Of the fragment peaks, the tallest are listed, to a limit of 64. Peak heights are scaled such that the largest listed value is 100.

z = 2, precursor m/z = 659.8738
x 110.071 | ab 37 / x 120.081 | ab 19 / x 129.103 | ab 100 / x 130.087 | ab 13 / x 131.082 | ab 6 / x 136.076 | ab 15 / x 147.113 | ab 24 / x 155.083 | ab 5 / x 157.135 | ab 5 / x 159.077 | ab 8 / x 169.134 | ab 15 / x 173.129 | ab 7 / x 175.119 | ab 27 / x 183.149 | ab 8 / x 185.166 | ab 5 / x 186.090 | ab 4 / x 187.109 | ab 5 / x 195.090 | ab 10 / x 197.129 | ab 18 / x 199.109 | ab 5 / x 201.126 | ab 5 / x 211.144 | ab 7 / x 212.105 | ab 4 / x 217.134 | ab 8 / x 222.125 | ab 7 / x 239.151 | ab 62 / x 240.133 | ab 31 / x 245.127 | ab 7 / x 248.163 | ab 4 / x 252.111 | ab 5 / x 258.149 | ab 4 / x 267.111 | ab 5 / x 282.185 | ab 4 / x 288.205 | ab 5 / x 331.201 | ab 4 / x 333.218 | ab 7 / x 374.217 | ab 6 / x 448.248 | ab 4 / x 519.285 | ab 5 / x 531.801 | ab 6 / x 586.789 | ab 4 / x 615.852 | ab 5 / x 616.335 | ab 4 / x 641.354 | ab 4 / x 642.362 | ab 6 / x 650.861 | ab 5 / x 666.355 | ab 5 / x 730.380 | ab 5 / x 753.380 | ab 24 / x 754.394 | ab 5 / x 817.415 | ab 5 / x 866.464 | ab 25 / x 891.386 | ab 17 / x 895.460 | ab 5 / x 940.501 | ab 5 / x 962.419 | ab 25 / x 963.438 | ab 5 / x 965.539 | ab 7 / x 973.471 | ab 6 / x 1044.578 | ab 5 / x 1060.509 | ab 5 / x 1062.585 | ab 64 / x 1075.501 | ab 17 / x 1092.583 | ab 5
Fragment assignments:
147.113  y(1)
333.218  y(3)
448.248  y(4)
519.285  y(5)
666.355  y(6)
753.380  y(7)
866.464  y(8)
965.539  y(9)
1062.585  y(10)
531.801  y(10)^2
129.103  y(1)-H2O
130.087  y(1)-NH3
1044.578  y(10)-H2O
239.151  b(2)-H2O
240.133  b(2)-NH3
650.861  precursor-H2O^2
120.081  imm F
Peptide candidates:
#1 QKPVISFADSVK, probability 99%
Chemical formula: C60H99N15O18 | Precursor error: +2.9 ppm | Intensity explained: 51% | Observed mass: 1317.733 Da | Residues the ladder does not order: Q1-K2, S10-V11

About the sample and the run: The peptides result from digestion with trypsin. Fragmentation: HCD.